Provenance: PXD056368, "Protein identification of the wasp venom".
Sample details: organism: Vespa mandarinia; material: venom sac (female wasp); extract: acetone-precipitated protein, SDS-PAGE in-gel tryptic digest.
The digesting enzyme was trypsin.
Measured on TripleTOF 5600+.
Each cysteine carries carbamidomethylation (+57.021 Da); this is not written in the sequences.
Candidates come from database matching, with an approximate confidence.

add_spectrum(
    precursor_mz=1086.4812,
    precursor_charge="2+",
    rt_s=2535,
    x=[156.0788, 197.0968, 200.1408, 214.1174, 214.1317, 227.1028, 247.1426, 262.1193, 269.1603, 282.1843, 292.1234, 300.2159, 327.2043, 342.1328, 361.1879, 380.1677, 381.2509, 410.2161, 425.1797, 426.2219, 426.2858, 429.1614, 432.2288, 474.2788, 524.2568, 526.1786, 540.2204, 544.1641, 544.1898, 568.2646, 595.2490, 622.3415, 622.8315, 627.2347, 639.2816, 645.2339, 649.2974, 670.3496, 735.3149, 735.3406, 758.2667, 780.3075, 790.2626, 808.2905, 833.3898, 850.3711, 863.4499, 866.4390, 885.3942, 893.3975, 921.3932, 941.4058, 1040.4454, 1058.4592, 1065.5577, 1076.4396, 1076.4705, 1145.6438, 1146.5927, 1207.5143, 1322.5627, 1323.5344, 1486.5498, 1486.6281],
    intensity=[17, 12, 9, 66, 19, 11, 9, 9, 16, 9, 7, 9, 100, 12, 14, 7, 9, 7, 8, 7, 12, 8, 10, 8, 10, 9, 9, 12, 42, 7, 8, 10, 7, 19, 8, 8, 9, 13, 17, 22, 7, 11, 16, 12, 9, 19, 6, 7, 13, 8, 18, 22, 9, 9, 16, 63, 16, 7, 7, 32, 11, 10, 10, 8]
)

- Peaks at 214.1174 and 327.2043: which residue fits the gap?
  The two peaks differ by 113.0869; this matches leucine or isoleucine (L/I), residue mass 113.0841.

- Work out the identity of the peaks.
  156.0788  y1+ +H
269.1603  y2+ +L
432.2288  y3+ +Y
735.3406  y6+ +SDT
850.3711  y7+ +D
1076.4396  y9+ +PE
1207.5143  y10+ +M
214.1174  b2+ +VN
327.2043  b3+ +I
1058.4592  y9-H2O+
595.2490  y10-H2O++
197.0968  b2-NH3+
670.3496  b6-NH3+
342.1328  internal PED
361.1879  internal VFN
474.2788  internal NIVF
524.2568  internal VFNY

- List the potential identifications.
  #1 VNIVFNYDMPEDSDTYLH, probability 99%

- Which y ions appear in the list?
  y1, y2, y3, y6, y7, y9 and y10.

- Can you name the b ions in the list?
  b2 and b3.

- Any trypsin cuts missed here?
  No missed sites.